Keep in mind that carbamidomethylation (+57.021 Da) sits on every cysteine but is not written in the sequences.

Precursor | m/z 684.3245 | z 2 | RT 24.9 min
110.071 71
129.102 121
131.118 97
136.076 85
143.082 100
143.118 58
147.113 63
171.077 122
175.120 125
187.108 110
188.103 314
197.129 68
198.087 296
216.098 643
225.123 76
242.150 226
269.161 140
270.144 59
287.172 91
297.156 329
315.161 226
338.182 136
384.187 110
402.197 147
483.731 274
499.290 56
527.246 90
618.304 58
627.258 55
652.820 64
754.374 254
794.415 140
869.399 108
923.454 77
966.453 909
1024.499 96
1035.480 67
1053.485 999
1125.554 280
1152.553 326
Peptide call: NTVSPDSSLEYR
Confidence: 0.99
Mods: none
Molecular formula: C57H90N16O23
Theoretical neutral mass: 1366.6365 Da
Mass error: -1.5 ppm
Intensity explained: 71%
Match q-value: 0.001
Taxon: Psylliodes chrysocephalus
Residues the ladder does not order: N1-T2, S7-E10
Annotation:
110.071 71 unassigned
129.102 121 unassigned
131.118 97 unassigned
136.076 85 imm. Y
143.082 100 unassigned
143.118 58 unassigned
147.113 63 unassigned
171.077 122 unassigned
175.120 125 y1
187.108 110 int VS
188.103 314 a2
197.129 68 unassigned
198.087 296 b2-H2O
216.098 643 b2
225.123 76 unassigned
242.150 226 unassigned
269.161 140 unassigned
270.144 59 unassigned
287.172 91 a3
297.156 329 b3-H2O
315.161 226 unassigned
338.182 136 y2
384.187 110 b4-H2O
402.197 147 b4
483.731 274 y8++
499.290 56 unassigned
527.246 90 y9++
618.304 58 y11-H2O++
627.258 55 unassigned
652.820 64 unassigned
754.374 254 y6
794.415 140 unassigned
869.399 108 y7
923.454 77 unassigned
966.453 909 y8
1024.499 96 unassigned
1035.480 67 y9-H2O
1053.485 999 y9
1125.554 280 unassigned
1152.553 326 y10

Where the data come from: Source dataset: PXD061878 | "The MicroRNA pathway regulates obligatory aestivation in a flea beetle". The material is from Psylliodes chrysocephalus. Digestion of the proteins employed trypsin. Acquisition details: instrument Q Exactive, fragmentation HCD.